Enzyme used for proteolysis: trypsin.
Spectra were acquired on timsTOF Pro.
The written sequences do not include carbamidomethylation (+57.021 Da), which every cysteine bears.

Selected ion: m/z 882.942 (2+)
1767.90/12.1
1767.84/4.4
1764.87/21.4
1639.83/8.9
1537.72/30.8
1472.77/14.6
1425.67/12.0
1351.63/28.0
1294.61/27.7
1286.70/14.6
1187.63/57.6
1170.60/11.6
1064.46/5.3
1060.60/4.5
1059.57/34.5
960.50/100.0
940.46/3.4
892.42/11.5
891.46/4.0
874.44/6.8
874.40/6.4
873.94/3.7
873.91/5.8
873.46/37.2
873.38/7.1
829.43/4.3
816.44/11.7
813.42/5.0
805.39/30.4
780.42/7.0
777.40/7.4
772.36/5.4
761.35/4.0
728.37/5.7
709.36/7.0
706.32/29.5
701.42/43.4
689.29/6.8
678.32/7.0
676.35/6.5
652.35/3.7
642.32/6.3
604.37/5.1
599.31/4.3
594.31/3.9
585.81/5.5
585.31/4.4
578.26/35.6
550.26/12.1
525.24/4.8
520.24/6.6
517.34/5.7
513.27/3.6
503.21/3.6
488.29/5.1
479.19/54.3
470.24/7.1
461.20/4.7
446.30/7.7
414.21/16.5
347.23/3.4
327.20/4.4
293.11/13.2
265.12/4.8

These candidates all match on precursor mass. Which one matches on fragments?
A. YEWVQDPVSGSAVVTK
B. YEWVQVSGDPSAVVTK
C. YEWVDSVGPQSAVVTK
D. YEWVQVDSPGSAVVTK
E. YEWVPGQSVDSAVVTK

Candidate B, YEWVQVSGDPSAVVTK. Tally of matched b and y ions: 13 for A, 20 for B, 11 for C, 15 for D and 11 for E.

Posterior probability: 99%
Peak annotations:
a2	265.12
b2	293.11
int VQV	327.20
y3	347.23
int WVQ	414.21
y4	446.30
b3	479.19
y5	517.34
a4	550.26
b4	578.26
y12-H2O++	585.31
y12-H2O++ isotope	585.81
y12++	594.31
y6	604.37
a5	678.32
b5-NH3	689.29
y7	701.42
b5	706.32
y14-NH3++	728.37
a6	777.40
b6	805.39
y8	816.44
y9	873.46
precursor-H2O++	873.94
b7-H2O	874.40
precursor-H2O++ isotope	874.44
b7	892.42
y10	960.50
y11	1059.57
b9	1064.46
y12-NH3	1170.60
y12	1187.63
y13	1286.70
y14	1472.77
precursor	1764.87